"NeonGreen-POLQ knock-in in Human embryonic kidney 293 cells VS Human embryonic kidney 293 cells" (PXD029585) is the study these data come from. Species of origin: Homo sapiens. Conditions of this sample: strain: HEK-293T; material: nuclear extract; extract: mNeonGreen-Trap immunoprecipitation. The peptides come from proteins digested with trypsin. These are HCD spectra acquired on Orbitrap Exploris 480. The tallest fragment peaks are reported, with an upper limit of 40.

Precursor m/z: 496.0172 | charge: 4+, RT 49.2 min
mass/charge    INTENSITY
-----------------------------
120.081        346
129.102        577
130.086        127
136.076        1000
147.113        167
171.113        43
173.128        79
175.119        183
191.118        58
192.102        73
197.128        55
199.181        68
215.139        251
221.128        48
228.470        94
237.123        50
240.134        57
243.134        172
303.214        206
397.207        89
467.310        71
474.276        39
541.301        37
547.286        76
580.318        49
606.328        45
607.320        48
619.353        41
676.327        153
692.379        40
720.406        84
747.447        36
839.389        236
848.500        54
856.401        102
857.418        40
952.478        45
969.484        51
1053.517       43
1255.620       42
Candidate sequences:
1. IEILEKTTTIYEEDKR (very high, 99%)
Chemical formula: C87H145N21O31 | Calculated monoisotopic mass: 1980.0415 Da | Precursor mass error: -0.9 ppm | Intensity explained: 48% | Source protein: Kinesin-like protein KIF23 (KIF23, Q02241) | Species: Homo sapiens | Neutral mass: 1980.040 Da
Peak identities: 175.12 is y1; 303.21 is y2; 547.29 is y4; 676.33 is y5; 839.39 is y6; 952.48 is y7; 1053.52 is y8; 1255.62 is y10; 580.32 is y14^3; 243.13 is b2; 215.14 is a2; 136.08 is imm Y